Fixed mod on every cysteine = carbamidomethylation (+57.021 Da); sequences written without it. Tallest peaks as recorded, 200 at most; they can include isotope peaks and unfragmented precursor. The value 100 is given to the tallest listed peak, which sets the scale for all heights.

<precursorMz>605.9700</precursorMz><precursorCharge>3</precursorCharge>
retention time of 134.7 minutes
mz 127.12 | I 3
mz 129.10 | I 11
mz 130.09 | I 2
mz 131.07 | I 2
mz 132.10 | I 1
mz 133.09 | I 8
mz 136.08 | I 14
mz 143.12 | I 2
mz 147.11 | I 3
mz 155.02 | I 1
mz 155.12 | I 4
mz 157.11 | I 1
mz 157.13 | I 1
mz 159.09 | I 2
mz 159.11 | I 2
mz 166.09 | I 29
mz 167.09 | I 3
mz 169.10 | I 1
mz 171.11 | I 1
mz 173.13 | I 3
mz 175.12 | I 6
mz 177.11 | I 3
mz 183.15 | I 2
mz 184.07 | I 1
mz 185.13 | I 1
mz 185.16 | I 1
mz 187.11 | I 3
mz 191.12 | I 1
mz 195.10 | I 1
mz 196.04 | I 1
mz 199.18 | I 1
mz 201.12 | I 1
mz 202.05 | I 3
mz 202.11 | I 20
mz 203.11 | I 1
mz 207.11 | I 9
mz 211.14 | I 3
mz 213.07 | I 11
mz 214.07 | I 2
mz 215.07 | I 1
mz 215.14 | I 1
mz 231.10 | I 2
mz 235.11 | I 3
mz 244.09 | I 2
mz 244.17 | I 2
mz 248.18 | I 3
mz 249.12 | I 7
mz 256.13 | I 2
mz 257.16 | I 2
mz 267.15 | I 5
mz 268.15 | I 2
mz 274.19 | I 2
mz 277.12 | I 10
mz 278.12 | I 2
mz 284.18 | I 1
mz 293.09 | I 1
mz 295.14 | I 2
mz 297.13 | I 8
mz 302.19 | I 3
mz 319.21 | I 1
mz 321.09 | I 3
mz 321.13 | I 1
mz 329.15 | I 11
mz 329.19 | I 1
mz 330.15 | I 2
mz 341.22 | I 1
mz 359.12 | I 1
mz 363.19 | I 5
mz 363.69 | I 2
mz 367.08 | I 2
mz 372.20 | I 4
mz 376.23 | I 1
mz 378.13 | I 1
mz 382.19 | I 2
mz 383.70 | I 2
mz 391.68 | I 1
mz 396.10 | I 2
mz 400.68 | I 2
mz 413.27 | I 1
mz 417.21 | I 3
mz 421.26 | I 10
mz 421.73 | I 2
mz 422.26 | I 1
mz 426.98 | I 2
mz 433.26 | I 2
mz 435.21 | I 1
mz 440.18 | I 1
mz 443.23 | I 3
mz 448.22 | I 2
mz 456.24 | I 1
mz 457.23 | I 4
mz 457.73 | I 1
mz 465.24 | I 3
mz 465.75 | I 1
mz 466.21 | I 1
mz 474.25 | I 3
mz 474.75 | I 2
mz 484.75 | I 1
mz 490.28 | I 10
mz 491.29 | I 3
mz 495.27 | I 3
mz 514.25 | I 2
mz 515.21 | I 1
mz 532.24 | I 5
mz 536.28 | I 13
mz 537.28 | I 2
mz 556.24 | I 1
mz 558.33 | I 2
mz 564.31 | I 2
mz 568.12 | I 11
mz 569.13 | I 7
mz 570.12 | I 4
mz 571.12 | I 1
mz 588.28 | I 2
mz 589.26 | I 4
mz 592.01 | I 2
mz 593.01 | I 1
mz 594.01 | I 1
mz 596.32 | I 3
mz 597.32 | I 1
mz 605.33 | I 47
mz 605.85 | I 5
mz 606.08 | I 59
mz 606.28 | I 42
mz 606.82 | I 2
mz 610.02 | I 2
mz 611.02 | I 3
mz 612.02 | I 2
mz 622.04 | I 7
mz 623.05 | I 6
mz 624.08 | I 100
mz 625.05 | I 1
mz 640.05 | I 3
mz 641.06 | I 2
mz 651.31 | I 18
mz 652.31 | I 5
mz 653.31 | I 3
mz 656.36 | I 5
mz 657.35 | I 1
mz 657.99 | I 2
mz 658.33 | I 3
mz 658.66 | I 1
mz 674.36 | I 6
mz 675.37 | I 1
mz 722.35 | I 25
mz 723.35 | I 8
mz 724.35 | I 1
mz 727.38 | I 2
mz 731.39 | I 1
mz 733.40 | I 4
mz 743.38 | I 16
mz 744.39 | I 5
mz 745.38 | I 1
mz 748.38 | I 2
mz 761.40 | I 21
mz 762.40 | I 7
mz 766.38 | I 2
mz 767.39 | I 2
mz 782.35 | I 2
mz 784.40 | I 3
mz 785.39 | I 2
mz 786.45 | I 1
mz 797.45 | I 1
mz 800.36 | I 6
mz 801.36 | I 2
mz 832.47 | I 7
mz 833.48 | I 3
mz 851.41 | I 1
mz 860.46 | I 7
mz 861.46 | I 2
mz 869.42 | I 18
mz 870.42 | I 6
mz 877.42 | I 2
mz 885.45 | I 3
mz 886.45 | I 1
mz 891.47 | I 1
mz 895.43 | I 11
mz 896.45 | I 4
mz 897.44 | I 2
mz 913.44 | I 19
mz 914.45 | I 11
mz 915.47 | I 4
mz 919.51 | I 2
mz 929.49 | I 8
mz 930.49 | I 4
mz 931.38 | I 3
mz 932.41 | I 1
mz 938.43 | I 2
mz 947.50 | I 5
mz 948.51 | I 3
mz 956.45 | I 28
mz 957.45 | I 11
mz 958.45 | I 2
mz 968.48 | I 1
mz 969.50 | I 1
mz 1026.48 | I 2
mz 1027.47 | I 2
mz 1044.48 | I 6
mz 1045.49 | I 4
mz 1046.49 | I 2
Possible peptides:
- RLYGPSSVSFADDFVR (highly likely)
Chemical formula: C82H122N22O25 | Mass error: -3.8 ppm | Backbone bonds with an ion: 12 of 15 | Protein match: Serpin H1 (SERPINH1, P50454) | Protein positions: 133-148
Annotated peaks:
y(8): 956.45
y(6): 722.35
b(7): 761.40
y(5): 651.31
y(7): 869.42
b(7)-H2O: 743.38
imm Y: 136.08
y(4): 536.28
y(8) 13C: 957.45
b(4): 490.28
y(3): 421.26
y(6) 13C: 723.35
b(9)-H2O: 929.49
b(7) 13C: 762.40
a(8): 832.47
b(8): 860.46
y(1): 175.12
b(6): 674.36
y(7) 13C: 870.42
b(9): 947.50
b(7)-H2O 13C: 744.39
b(6)-H2O: 656.36
y(5) 13C: 652.31
b(9)-H2O 13C: 930.49
b(7)-H2O++: 372.20
a(7): 733.40
b(4) 13C: 491.29
b(9) 13C: 948.51
a(8) 13C: 833.48
b(9)-H2O++: 465.24
b(9)++: 474.25
y(8) 13C2: 958.45
b(8) 13C: 861.46
y(4) 13C: 537.28
b(3): 433.26
y(2)-NH3: 257.16
y(2): 274.19
a(9): 919.51
b(9)++ 13C: 474.75
b(8)-H2O++: 421.73
y(3) 13C: 422.26
b(6) 13C: 675.37
b(9)-H2O++ 13C: 465.75
y(7)-H2O: 851.41
y(7)++: 435.21
DDF internal: 378.13
y(1)-H2O: 157.11
y(6) 13C2: 724.35

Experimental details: The sample was sourced from Homo sapiens. The sample: material: glioblastoma cell line cells. The fragmentation method was HCD.